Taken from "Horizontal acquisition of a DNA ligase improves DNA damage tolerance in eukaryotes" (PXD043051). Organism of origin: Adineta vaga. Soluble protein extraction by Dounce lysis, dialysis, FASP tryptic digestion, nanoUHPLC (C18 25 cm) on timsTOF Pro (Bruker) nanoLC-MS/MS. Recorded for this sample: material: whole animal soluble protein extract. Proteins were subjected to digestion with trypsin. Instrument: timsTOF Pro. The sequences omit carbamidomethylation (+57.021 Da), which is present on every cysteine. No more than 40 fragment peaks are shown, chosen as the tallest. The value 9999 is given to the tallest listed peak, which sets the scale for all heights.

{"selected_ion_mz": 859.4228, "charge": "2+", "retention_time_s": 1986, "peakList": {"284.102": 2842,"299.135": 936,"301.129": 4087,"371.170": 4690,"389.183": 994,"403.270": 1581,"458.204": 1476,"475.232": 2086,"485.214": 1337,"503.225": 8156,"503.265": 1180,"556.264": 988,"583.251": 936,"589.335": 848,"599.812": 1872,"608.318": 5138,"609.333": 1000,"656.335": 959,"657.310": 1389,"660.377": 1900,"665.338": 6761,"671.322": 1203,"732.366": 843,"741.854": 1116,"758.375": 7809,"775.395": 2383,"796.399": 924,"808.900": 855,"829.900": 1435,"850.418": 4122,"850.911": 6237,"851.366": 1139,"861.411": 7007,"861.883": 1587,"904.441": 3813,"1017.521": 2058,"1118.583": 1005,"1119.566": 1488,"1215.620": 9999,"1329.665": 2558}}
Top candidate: TTWNPTLEDAGEAGKK (0.99)
Elemental formula: C74H116N20O27 | Precursor mass error: -0.5 ppm | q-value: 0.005 | Precursor neutral mass: 1716.831 Da | Cleavage: one end was not made by the enzyme | Order taken from the database: G11-E12, A13-K16
Peak assignments:
- 1215.62: y12+
- 503.23: b4+
- 758.38: y14++
- 665.34: y13++
- 850.91: p-NH3++
- 608.32: y12++
- 371.17: b3-H2O+
- 850.42: p-H2O++
- 301.13: int WN
- 904.44: y9+
- 1329.67: y13+
- 775.40: y8+
- 475.23: a4+
- 1017.52: y10+
- 660.38: y7+
- 599.81: y12-NH3++
- 403.27: y4+
- 485.21: b4-H2O+
- 1118.58: y11+
- 389.18: b3+
- 556.26: int PTLED
- 656.34: y13-H2O++
- 583.25: b5-NH3+
- 796.40: b7-H2O+
- 808.90: y15++
- 589.34: y6+